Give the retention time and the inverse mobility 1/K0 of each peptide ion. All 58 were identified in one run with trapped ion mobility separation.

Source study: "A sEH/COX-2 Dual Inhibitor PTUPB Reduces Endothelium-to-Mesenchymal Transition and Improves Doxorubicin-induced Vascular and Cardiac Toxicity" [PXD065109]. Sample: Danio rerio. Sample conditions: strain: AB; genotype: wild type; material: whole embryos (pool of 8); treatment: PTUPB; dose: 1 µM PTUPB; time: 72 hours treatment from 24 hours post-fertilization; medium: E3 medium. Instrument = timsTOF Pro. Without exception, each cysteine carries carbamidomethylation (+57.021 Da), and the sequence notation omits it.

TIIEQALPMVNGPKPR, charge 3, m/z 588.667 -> 1/K0 0.862, RT 67.8 min
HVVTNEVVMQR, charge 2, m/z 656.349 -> 1/K0 0.917, RT 25.2 min
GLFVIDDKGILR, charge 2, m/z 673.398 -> 1/K0 0.958, RT 68.3 min
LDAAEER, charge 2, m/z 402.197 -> 1/K0 0.738, RT 17.3 min
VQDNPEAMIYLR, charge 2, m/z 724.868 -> 1/K0 0.968, RT 60.2 min
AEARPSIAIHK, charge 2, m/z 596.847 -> 1/K0 0.892, RT 22.7 min
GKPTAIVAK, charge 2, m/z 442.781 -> 1/K0 0.782, RT 19.5 min
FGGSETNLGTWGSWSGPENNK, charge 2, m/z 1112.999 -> 1/K0 1.134, RT 60.1 min
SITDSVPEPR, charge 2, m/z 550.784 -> 1/K0 0.806, RT 44.4 min
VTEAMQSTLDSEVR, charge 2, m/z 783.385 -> 1/K0 0.993, RT 48.9 min
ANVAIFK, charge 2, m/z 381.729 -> 1/K0 0.699, RT 31.0 min
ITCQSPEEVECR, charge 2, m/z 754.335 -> 1/K0 0.953, RT 23.7 min
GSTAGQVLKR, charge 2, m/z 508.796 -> 1/K0 0.844, RT 19.7 min
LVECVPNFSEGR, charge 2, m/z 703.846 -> 1/K0 0.941, RT 54.5 min
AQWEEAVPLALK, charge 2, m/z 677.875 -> 1/K0 0.906, RT 67.0 min
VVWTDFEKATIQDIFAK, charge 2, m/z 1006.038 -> 1/K0 1.208, RT 68.3 min
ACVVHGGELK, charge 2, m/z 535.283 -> 1/K0 0.884, RT 21.6 min
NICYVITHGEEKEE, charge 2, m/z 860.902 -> 1/K0 1.074, RT 64.5 min
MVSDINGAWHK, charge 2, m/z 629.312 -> 1/K0 0.913, RT 29.2 min
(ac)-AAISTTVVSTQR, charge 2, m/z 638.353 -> 1/K0 0.944, RT 38.3 min
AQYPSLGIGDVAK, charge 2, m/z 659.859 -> 1/K0 0.951, RT 56.9 min
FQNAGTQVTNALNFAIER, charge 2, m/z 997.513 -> 1/K0 1.138, RT 66.3 min
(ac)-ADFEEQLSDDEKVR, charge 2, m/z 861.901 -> 1/K0 1.079, RT 55.6 min
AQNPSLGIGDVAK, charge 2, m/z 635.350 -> 1/K0 0.923, RT 51.0 min
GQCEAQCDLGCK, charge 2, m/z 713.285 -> 1/K0 0.935, RT 20.7 min
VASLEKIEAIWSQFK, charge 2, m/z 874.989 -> 1/K0 1.090, RT 68.4 min
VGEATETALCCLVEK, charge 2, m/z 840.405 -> 1/K0 1.042, RT 57.9 min
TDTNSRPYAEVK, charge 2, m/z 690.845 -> 1/K0 0.955, RT 21.1 min
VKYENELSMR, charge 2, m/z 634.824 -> 1/K0 0.904, RT 27.3 min
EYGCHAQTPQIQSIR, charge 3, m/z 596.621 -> 1/K0 0.802, RT 60.4 min
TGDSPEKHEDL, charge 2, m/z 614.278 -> 1/K0 0.897, RT 19.6 min
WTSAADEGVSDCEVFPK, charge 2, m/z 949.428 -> 1/K0 1.102, RT 55.4 min
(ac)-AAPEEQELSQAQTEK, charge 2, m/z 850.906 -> 1/K0 1.040, RT 31.5 min
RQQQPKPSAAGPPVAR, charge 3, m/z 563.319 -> 1/K0 0.779, RT 20.5 min
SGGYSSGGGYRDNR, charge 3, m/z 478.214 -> 1/K0 0.762, RT 17.7 min
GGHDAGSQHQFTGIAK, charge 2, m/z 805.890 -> 1/K0 1.023, RT 22.4 min
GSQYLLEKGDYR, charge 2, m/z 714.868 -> 1/K0 0.981, RT 28.3 min
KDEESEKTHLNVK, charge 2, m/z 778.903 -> 1/K0 0.962, RT 18.4 min
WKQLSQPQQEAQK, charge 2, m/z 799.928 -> 1/K0 1.028, RT 23.5 min
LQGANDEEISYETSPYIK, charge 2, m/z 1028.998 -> 1/K0 1.148, RT 52.6 min
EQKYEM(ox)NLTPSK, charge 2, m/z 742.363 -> 1/K0 0.975, RT 22.4 min
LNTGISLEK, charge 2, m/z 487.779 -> 1/K0 0.791, RT 31.1 min
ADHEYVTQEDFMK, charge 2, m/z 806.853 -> 1/K0 1.006, RT 62.5 min
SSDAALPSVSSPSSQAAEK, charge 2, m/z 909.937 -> 1/K0 1.069, RT 41.2 min
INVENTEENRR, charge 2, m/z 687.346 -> 1/K0 0.937, RT 20.1 min
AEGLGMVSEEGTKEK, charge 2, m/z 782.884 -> 1/K0 1.056, RT 26.9 min
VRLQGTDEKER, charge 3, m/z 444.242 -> 1/K0 0.750, RT 18.2 min
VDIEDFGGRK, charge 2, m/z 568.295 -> 1/K0 0.869, RT 29.9 min
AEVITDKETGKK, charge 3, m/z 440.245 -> 1/K0 0.709, RT 17.9 min
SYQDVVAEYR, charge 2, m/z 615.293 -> 1/K0 0.878, RT 49.4 min
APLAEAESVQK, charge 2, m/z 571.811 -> 1/K0 0.879, RT 25.0 min
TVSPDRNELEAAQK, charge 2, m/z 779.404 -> 1/K0 0.985, RT 23.6 min
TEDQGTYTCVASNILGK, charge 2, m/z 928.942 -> 1/K0 1.076, RT 55.9 min
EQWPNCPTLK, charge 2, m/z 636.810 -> 1/K0 0.900, RT 51.0 min
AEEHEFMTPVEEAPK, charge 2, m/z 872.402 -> 1/K0 1.057, RT 63.5 min
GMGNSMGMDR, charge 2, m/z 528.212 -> 1/K0 0.818, RT 23.5 min
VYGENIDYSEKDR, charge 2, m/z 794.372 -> 1/K0 1.047, RT 57.7 min
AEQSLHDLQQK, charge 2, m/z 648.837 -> 1/K0 0.917, RT 21.8 min